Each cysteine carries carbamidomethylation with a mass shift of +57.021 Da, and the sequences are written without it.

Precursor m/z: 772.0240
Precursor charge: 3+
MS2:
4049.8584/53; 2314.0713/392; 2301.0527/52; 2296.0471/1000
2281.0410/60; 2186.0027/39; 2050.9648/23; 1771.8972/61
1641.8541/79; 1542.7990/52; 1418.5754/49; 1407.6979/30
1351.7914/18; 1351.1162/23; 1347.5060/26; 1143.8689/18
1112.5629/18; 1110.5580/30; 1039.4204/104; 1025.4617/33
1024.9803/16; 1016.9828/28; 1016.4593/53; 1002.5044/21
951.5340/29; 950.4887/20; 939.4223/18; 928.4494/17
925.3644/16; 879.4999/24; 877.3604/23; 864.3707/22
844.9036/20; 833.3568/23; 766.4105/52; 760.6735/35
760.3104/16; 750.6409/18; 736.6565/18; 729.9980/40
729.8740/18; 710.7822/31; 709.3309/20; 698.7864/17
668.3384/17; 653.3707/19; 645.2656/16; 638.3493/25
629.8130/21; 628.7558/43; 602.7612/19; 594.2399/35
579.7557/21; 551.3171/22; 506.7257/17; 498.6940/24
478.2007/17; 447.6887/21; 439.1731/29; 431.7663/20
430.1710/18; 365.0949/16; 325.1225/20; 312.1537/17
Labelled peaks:
551.3171	y_4+
766.4105	y_6+ +NT
879.4999	y_7+ +L
1110.5580	y_9+ +CA
844.9036	y_13++
1024.9803	y_16++ +QTM
2186.0027	y_17+ +H
447.6887	b_7++
602.7612	b_9++ +YF
1016.4593	y_16-NH3++
478.2007	b_4-NH3+
877.3604	b_7-NH3+
439.1731	b_7-NH3++
1039.4204	b_8-H2O+
594.2399	b_9-NH3++
1347.5060	b_10-NH3+
2314.0713	p+
Ranked matches:
1. QHQTMMHYFCALNTLQYK [0.90]
Mods: only the fixed ones
Elemental formula: C102H152N28O28S3
Monoisotopic mass: 2313.0493 Da
Precursor mass error: +0.4 ppm
Cleavages seen: 8 of 17
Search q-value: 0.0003
Protein: DCC-interacting protein 13-alpha (APPL1, Q9UKG1)
Residues: 174-191
Organism: Homo sapiens
Neutral mass: 2313.050 Da
Order not fixed by the main ion series: Q3-M5, M6-H7, Y8-F9, C10-A11, N13-T14, L15-K18

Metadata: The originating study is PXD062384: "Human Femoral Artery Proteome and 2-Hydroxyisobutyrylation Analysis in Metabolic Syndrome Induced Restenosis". The biological source of the sample is Homo sapiens. Digestion: trypsin. Measurements were performed with timsTOF Pro as the instrument. Multiply charged fragments may be listed at their singly charged m/z, since the data were charge-deconvoluted.